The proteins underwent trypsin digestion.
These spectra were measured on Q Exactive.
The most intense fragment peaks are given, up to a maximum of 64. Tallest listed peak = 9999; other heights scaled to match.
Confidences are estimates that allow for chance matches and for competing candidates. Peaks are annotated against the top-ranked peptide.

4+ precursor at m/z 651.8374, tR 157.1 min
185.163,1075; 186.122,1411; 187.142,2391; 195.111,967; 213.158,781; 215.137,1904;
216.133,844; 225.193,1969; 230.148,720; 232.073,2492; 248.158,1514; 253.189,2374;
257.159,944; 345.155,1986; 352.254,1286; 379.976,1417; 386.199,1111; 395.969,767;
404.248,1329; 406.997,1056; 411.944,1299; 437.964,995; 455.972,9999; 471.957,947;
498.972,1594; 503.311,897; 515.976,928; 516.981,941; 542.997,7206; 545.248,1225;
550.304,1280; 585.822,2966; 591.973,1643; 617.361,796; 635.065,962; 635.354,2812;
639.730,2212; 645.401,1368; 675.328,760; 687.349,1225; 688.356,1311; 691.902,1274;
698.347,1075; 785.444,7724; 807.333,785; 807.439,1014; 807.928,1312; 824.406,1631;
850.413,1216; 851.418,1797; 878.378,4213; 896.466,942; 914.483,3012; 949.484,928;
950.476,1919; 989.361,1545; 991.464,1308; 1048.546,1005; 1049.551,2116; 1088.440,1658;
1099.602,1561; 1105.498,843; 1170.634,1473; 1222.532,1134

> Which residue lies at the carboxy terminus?
That is lysine (K).

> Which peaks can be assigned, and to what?
* 248.158 = y2
* 404.248 = y4
* 503.311 = y5
* 617.361 = y6
* 785.444 = y8
* 914.483 = y9
* 1099.602 = y11
* 550.304 = y11++
* 1170.634 = y12
* 585.822 = y12++
* 635.354 = y13++
* 691.902 = y14++
* 807.439 = y16++
* 687.349 = y20+++
* 216.133 = b2
* 545.248 = b5
* 807.333 = b7
* 878.378 = b8
* 991.464 = b9
* 1222.532 = b11
* 230.148 = y2-H2O
* 896.466 = y9-H2O
* 257.159 = int AGK
* 345.155 = int ICQ
* 386.199 = int AGKE

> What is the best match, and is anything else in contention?
SKEEAFDAICQLVAGKEPANVGVTK
Estimated probability: 99%

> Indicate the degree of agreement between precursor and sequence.
Calculated m/z: 651.8389; error: -2.3 ppm.